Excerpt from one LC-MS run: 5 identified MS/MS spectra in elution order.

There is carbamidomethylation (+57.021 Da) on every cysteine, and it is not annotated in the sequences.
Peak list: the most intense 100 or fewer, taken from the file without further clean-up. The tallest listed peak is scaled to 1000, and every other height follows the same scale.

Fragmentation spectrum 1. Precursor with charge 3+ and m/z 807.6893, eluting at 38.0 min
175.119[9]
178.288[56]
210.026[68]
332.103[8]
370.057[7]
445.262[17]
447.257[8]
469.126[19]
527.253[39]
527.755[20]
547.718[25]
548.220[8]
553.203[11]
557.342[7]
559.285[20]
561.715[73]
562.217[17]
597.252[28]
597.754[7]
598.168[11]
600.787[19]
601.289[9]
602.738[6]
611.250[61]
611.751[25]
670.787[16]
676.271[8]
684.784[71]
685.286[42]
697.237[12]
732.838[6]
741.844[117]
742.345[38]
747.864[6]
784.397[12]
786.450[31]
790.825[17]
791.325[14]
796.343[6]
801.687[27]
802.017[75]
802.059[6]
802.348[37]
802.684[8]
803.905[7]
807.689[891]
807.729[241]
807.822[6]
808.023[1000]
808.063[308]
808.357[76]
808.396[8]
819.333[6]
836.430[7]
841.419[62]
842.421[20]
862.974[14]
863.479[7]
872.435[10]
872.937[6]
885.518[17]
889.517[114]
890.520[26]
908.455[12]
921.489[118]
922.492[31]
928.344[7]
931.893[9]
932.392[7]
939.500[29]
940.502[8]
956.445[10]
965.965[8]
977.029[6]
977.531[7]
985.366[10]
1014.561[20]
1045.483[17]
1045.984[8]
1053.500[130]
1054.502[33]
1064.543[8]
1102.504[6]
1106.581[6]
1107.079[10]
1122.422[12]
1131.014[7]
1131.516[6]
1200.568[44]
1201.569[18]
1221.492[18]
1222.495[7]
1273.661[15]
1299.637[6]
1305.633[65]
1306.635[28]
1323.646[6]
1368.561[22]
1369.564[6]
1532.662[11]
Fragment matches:
175.119	y1 +R
559.285	y5
784.397	y7 +PQ
841.419	y8 +G
956.445	y9 +D
1053.500	y10 +P
527.253	y10^2
1200.568	y11 +F
600.787	y11^2
1299.637	y12 +V
803.905	y15^2 +LGH
872.435	y16^2 +H
1045.483	y19^2 +CDA
1102.504	y20^2 +N
1131.014	y21^2 +G
332.103	b3 +CGN
928.344	b8
985.366	b9 +G
1122.422	b10 +H
561.715	b10^2
1221.492	b11 +V
611.250	b11^2
1368.561	b12 +F
684.784	b12^2
790.825	b14^2 +PD
819.333	b15^2 +G
931.893	b17^2 +PQ
553.203	b10-NH3^2
602.738	b11-NH3^2
676.271	b12-NH3^2
801.687	prec-H2O^3
802.017	prec-NH3^3
807.689	prec^3
527.755	y10^2+i
562.217	b10^2+i
601.289	y11^2+i
611.751	b11^2+i
685.286	b12^2+i
791.325	b14^2+i
802.348	prec-NH3^3+i
802.684	prec-NH3^3+2i
808.023	prec^3+i
808.357	prec^3+2i
842.421	y8+i
872.937	y16^2+i
932.392	b17^2+i
1045.984	y19^2+i
1054.502	y10+i
1131.516	y21^2+i
1201.569	y11+i
1222.495	b11+i
1369.564	b12+i
Top candidate: CGNCDAHLGHVFPDGPQPTGER
P(correct): 0.99
PTMs: only the fixed ones | Monoisotopic mass: 2420.0386 Da | Backbone bonds with an ion: 15 of 21 | Protein's organism: Escherichia coli | Observed mass: 2420.046 Da

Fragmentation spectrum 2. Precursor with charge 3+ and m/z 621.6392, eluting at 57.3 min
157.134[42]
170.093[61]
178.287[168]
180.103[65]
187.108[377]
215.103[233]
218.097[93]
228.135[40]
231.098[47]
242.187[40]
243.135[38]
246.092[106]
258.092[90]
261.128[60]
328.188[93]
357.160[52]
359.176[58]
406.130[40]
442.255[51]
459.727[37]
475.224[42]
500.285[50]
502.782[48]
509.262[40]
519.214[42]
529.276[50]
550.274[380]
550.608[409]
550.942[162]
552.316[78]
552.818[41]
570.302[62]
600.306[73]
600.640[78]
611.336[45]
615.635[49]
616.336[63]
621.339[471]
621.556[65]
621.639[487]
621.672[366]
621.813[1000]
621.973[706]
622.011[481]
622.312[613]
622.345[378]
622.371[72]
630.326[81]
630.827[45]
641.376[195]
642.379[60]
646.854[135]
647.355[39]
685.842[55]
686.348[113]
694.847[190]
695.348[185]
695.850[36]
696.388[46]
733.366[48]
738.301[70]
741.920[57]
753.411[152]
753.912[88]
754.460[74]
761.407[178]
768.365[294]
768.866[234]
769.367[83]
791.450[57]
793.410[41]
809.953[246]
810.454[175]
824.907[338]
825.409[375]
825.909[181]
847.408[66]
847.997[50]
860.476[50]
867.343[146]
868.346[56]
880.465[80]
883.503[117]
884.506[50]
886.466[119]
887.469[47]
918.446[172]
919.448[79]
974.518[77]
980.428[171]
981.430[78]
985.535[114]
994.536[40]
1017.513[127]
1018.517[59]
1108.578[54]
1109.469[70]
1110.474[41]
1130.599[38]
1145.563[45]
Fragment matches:
570.302	y5
733.366	y6 +Y
847.408	y7 +N
918.446	y8 +A
459.727	y8^2
1017.513	y9 +V
509.262	y9^2
1130.599	y10 +I
630.326	y11^2 +E
694.847	y12^2 +E
768.365	y13^2 +M(+15.99)
824.907	y14^2 +L
550.274	y14^3
215.103	b2 +DV
328.188	b3 +L
475.224	b4 +M(+15.99)
685.842	y12-H2O^2
187.108	a2
600.306	prec-CH4SO^3
615.635	prec-H2O^3
621.639	prec^3
406.130	int(M(+15.99)EE)
519.214	int(LM(+15.99)EE)
550.608	y14^3+i
550.942	y14^3+2i
600.640	prec-CH4SO^3+i
621.973	prec^3+i
622.312	prec^3+2i
630.827	y11^2+i
695.348	y12^2+i
695.850	y12^2+2i
768.866	y13^2+i
769.367	y13^2+2i
825.409	y14^2+i
825.909	y14^2+2i
919.448	y8+i
1018.517	y9+i
Top candidate: DVLM(+15.99)EEIVANYHANTK
P(correct): 0.99
PTMs: oxidation on M4 | Monoisotopic mass: 1861.8880 Da | Backbone bonds with an ion: 10 of 15 | Protein's organism: Escherichia coli | Observed mass: 1861.896 Da

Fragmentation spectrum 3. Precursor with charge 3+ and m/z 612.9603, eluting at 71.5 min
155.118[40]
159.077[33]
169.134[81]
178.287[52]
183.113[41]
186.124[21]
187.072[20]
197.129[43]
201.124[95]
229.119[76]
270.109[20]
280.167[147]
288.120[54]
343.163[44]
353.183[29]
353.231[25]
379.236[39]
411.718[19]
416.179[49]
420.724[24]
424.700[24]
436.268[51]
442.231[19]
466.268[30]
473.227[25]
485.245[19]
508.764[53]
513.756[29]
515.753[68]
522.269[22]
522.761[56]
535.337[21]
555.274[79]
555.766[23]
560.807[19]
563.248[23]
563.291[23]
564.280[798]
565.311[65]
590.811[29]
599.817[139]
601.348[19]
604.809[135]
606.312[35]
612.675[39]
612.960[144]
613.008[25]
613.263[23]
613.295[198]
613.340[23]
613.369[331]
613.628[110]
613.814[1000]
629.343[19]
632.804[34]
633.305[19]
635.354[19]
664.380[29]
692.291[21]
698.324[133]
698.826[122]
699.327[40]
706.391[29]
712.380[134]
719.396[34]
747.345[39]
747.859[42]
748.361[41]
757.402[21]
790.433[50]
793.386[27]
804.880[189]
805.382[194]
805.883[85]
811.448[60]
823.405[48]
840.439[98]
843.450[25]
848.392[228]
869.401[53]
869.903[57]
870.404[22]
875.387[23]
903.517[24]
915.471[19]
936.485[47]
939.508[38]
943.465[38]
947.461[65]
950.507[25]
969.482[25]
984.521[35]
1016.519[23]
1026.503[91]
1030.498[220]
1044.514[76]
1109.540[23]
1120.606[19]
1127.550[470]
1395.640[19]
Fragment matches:
522.269	y4
635.354	y5 +I
706.391	y6 +A
843.450	y7 +H
632.804	y10^2 +EEY
1395.640	y11 +M
698.324	y11^2
747.859	y12^2 +V
804.880	y13^2 +N
869.401	y14^2 +E
229.119	b2 +VE
343.163	b3 +N
442.231	b4 +V
201.124	a2
612.960	prec^3
613.295	prec^3+i
613.628	prec^3+2i
633.305	y10^2+i
698.826	y11^2+i
699.327	y11^2+2i
748.361	y12^2+i
805.382	y13^2+i
805.883	y13^2+2i
869.903	y14^2+i
870.404	y14^2+2i
Top candidate: VENVMEEYHAIFAER
P(correct): 0.99
PTMs: none | Monoisotopic mass: 1835.8512 Da | Backbone bonds with an ion: 9 of 14 | Protein's organism: Escherichia coli | Observed mass: 1835.859 Da

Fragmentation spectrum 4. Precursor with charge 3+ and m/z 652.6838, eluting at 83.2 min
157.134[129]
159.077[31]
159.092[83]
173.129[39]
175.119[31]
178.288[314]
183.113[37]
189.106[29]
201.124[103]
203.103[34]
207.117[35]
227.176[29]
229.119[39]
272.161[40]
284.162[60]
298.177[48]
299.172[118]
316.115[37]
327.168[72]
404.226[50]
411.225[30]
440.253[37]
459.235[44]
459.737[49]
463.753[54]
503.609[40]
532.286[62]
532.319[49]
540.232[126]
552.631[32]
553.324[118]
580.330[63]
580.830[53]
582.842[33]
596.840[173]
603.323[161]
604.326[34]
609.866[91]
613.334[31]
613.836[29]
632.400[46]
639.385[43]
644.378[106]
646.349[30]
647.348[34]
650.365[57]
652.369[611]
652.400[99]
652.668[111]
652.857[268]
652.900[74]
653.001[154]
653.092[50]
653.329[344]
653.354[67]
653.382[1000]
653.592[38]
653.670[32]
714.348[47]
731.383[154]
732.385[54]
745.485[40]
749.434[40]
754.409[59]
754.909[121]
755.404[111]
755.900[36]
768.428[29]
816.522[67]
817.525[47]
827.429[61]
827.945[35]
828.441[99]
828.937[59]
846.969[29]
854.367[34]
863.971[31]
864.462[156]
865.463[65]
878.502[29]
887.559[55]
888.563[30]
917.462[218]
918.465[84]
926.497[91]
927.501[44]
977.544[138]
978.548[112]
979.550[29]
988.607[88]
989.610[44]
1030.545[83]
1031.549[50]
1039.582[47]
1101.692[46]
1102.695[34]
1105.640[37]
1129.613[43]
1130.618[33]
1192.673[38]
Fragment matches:
175.119	y1 +R
404.226	y3 +TQ
532.286	y4 +Q
603.323	y5 +A
731.383	y6 +Q
917.462	y7 +W
459.235	y7^2
1030.545	y8 +L
1129.613	y9 +V
159.077	b2 +SA
272.161	b3 +L
714.348	b8
827.429	b9 +I
926.497	b10 +V
1039.582	b11 +L
613.334	y10-NH3^2
159.092	imm. W
459.737	y7^2+i
604.326	y5+i
613.836	y10-NH3^2+i
732.385	y6+i
918.465	y7+i
927.501	b10+i
1031.549	y8+i
1130.618	y9+i
Top candidate: SALADNAAIVLWQAQTQR
P(correct): 0.99
PTMs: none | Monoisotopic mass: 1955.0225 Da | Backbone bonds with an ion: 11 of 17 | Protein's organism: Escherichia coli | Observed mass: 1955.030 Da

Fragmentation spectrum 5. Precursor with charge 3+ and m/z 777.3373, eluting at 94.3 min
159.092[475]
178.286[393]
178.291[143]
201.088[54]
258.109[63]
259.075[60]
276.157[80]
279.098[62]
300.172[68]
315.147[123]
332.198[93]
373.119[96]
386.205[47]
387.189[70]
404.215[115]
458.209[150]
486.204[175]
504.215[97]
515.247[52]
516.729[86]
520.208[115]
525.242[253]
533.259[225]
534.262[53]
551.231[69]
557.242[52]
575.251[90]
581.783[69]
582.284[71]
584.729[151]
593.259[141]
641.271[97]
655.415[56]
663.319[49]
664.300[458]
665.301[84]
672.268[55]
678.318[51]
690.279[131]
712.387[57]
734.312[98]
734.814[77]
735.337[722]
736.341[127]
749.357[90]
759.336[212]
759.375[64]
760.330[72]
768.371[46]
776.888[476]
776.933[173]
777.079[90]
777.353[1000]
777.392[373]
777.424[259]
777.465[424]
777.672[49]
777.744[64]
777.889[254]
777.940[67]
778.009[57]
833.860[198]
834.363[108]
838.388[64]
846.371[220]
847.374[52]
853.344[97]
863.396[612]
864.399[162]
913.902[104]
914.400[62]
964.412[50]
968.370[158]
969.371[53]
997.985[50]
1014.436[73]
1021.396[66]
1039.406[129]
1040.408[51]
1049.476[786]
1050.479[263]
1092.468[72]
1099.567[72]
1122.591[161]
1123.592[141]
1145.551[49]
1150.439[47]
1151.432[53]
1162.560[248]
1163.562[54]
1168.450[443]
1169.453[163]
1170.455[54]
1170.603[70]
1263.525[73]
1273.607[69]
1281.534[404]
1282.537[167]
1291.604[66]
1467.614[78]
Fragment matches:
276.157	y2 +EK
404.215	y3 +Q
533.259	y4 +E
664.300	y5 +M
735.337	y6 +A
863.396	y7 +Q
1049.476	y8 +W
525.242	y8^2
1162.560	y9 +L
581.783	y9^2
1291.604	y10 +E
913.902	y15^2
504.215	b4
575.251	b5 +A
690.279	b6 +D
853.344	b7 +Y
968.370	b8 +D
1039.406	b9 +A
1168.450	b10 +E
1281.534	b11 +L
1467.614	b12 +W
386.205	y3-H2O
387.189	y3-NH3
515.247	y4-H2O
846.371	y7-NH3
516.729	y8-NH3^2
1092.468	y18-NH3^2
259.075	b2-H2O
373.119	b3-H2O
486.204	b4-H2O
557.242	b5-H2O
672.268	b6-H2O
1021.396	b9-H2O
1150.439	b10-H2O
1151.432	b10-NH3
1263.525	b11-H2O
201.088	int(AE)
258.109	int(EQ)
279.098	int(DY)
300.172	int(LW)
315.147	int(WQ)
159.092	imm. W
534.262	y4+i
582.284	y9^2+i
665.301	y5+i
736.341	y6+i
847.374	y7-NH3+i
864.399	y7+i
914.400	y15^2+i
969.371	b8+i
1040.408	b9+i
1050.479	y8+i
1163.562	y9+i
1169.453	b10+i
1170.455	b10+2i
1282.537	b11+i
Top candidate: EM(+15.99)NIADYDAELWQAMEQEK
P(correct): 0.99
PTMs: oxidation on M2 | Monoisotopic mass: 2328.9879 Da | Backbone bonds with an ion: 14 of 18 | Protein's organism: Escherichia coli | Observed mass: 2328.990 Da

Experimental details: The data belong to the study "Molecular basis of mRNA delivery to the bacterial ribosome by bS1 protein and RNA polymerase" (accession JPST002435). The origin of the sample is Escherichia coli. Sample conditions: fraction: peptide SEC fraction 9. Digest: trypsin. Acquisition details: instrument Orbitrap Fusion Lumos, fragmentation HCD.